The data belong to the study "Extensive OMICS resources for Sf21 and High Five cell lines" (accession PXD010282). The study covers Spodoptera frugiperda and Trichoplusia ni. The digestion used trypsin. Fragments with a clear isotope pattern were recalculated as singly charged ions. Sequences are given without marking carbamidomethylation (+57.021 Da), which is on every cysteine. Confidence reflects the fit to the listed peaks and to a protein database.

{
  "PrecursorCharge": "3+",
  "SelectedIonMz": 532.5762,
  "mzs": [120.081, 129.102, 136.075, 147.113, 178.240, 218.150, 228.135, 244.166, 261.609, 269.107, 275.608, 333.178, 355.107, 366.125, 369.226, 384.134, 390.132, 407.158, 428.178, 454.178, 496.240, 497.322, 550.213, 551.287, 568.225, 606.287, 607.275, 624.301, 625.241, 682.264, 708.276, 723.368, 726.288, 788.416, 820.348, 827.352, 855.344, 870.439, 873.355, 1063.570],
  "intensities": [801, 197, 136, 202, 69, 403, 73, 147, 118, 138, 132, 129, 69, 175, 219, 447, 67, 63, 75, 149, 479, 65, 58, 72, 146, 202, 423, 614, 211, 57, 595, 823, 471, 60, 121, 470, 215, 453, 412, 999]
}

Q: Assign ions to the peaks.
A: 120.081: imm F; 129.102: y1-H2O; 136.075: imm Y; 147.113: y1; 218.150: y2; 228.135: internal VQ; 269.107: b2; 275.608: b5-H2O 2+; 333.178: y3; 366.125: b3-H2O; 384.134: b3; 407.158: internal QYD; 428.178: b8-H2O 2+; 496.240: y4; 550.213: b5-H2O; 568.225: b5; 606.287: y5-H2O; 607.275: y5-NH3; 624.301: y5; 625.241: b6; 708.276: b7-H2O; 723.368: y6; 726.288: b7; 855.344: b8-H2O; 870.439: y7; 873.355: b8

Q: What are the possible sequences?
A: HMDPSGTFVQYDAK (confidence 99%)